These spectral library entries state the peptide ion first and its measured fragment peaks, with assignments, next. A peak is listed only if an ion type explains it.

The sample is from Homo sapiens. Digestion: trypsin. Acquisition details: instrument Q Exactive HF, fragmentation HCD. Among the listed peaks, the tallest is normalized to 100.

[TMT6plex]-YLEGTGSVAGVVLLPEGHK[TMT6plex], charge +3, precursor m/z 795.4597
110.072, 20 imm(H)
136.076, 11 imm(Y)
199.108, 21 int(PE-CO)
213.160, 8 int(VL)
227.103, 18 int(PE)
228.134, 17 int(VAG)
230.170, 94 tag ion
257.171, 13 y2++
284.124, 10 int(PEG)
285.681, 17 y3++
350.203, 9 y4++
376.275, 89 y1
393.233, 17 b1
398.729, 34 y5++
421.183, 8 int(PEGH)
506.318, 22 b2
513.335, 33 y2
570.356, 75 y3
635.360, 35 b3
692.382, 23 b4
699.399, 21 y4
765.434, 8 a5
778.440, 11 y5-H2O
793.429, 23 b5
832.441, 8 b6-H2O
850.450, 30 b6
909.488, 13 a7
909.537, 25 y6
919.472, 94 b7-H2O
937.483, 88 b7
1008.556, 10 a8
1018.540, 14 b8-H2O
1022.619, 10 y7
1036.551, 30 b8
1107.589, 32 b9
1164.610, 100 b10
1263.679, 22 b11
1362.749, 10 b12
Match confidence: 99%

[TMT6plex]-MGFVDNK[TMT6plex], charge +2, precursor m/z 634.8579
120.081, 5 imm(F)
230.170, 100 tag ion
333.216, 10 a1
361.211, 12 b1
376.276, 19 y1
418.232, 12 b2
473.292, 4 y2-NH3
490.319, 29 y2
537.306, 14 a3
565.301, 18 b3
605.346, 11 y3
664.368, 6 b4
704.414, 4 y4
779.396, 19 b5
851.482, 2 y5
893.438, 3 b6
908.504, 10 y6
Match confidence: 99%

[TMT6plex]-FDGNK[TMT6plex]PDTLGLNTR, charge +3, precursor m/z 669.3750
112.087, 4 imm(R-NH3)
120.081, 6 imm(F)
158.093, 8 y1-NH3
175.119, 19 y1
230.170, 100 tag ion
259.140, 4 y2-NH3
276.167, 4 y2
349.244, 5 a1
373.183, 4 y3-NH3
377.239, 5 b1
492.266, 23 b2
510.797, 9 b5++
560.314, 4 y5
616.838, 20 b7++
663.331, 6 b4
667.359, 6 b8++
723.904, 4 b9++
752.414, 11 b10++
757.929, 10 y12++
774.446, 33 y7
889.476, 5 y8
986.527, 17 y9
Match confidence: 99%

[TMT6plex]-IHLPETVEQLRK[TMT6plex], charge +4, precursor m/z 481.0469
110.072, 48 imm(H)
173.128, 9 int(TV-CO)
199.108, 24 int(PE-CO)
201.123, 6 int(TV)
227.102, 18 int(PE)
230.170, 89 tag ion
240.660, 13 b2++
310.139, 7 int(PET-H2O)
315.259, 44 a1
328.150, 12 int(PET)
343.254, 100 b1
376.275, 29 y1
387.263, 11 y4++
451.784, 6 y5++
452.318, 33 a2
501.319, 10 y6++
515.350, 9 y2-NH3
551.843, 41 y7++
565.402, 4 a3
593.397, 11 b3
607.359, 17 y8-H2O++
616.364, 35 y8++
628.435, 9 y3-NH3
664.890, 36 y9++
756.492, 7 y4-NH3
885.535, 9 y5-NH3
902.564, 4 y5
1102.678, 4 y7
Match confidence: 99%